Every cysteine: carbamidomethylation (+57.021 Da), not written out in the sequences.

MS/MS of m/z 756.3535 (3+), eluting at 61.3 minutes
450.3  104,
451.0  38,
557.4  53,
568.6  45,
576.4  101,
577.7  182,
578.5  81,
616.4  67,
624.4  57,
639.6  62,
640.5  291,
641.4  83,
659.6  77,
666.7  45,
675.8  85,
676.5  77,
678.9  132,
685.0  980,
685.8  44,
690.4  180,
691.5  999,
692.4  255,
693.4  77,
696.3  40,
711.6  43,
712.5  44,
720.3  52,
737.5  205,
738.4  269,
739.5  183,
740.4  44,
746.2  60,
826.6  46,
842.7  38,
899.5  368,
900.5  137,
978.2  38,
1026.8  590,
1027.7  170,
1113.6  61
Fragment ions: none
Sequence: no reliable match
Precursor neutral mass: 2266.039 Da

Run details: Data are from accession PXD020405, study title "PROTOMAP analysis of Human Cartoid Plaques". Origin (species): Homo sapiens. The sample: material: carotid atherosclerotic plaque tissue; clinical group: carotid atherosclerosis; method: SDS-PAGE in-gel tryptic digest, label-free LC-MS/MS; fraction: gel band 22. Peptides were generated by digestion with trypsin. Fragmentation type: CID. Expect fragment mass errors of up to 0.5 m/z.